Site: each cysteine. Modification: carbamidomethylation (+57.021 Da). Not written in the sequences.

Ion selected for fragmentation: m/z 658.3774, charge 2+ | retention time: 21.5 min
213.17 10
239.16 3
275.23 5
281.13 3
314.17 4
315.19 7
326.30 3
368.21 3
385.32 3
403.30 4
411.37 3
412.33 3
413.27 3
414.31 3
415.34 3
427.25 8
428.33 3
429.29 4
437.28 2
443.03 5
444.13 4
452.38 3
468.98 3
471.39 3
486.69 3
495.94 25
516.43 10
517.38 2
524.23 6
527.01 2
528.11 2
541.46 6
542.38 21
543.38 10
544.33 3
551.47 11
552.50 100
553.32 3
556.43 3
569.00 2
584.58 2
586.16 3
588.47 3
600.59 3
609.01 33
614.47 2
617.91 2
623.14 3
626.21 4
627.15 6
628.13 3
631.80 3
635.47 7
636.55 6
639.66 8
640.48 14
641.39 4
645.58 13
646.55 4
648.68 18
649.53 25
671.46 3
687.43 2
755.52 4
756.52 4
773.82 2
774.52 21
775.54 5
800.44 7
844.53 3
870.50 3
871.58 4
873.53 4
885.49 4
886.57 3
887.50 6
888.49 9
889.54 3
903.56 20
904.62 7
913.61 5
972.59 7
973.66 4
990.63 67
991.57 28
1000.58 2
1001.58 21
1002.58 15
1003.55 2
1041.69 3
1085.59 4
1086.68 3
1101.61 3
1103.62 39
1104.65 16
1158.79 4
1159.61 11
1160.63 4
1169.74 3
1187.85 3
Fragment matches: 275.23 [y2]; 403.30 [y3]; 516.43 [y4]; 645.58 [y5]; 774.52 [y6]; 903.56 [y7]; 990.63 [y8]; 495.94 [y8^2+]; 1103.62 [y9]; 552.50 [y9^2+]; 609.01 [y10^2+]; 213.17 [b2]; 326.30 [b3]; 413.27 [b4]; 542.38 [b5]; 671.46 [b6]; 800.44 [b7]; 913.61 [b8]; 1041.69 [b9]; 1169.74 [b10]; 972.59 [y8-H2O]; 649.53 [precursor-H2O^2+]; 517.38 [y4 isotope]; 543.38 [b5 isotope]; 646.55 [y5 isotope]; 775.54 [y6 isotope]; 904.62 [y7 isotope]; 973.66 [y8-H2O isotope]; 991.57 [y8 isotope]; 1104.65 [y9 isotope]
Proposed peptide: VLISEEEIQKK - 0.99
Molecular formula: C58H102N14O20
Calculated mass: 1314.7395 Da
Precursor error: +0.6 ppm
Share of listed intensity explained: 61%
Bond coverage: 10 of 10
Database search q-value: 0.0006

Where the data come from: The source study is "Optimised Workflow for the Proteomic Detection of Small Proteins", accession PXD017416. Sample source (organism): Bacillus subtilis subsp. subtilis str. 168. Recorded for this sample: strain: 168 trp+; material: cells (intracellular proteins); extract: Lys-C digest; method: LTQ Orbitrap Elite, CID. Spectra were acquired by CID fragmentation. Fragment tolerance: 0.5 m/z.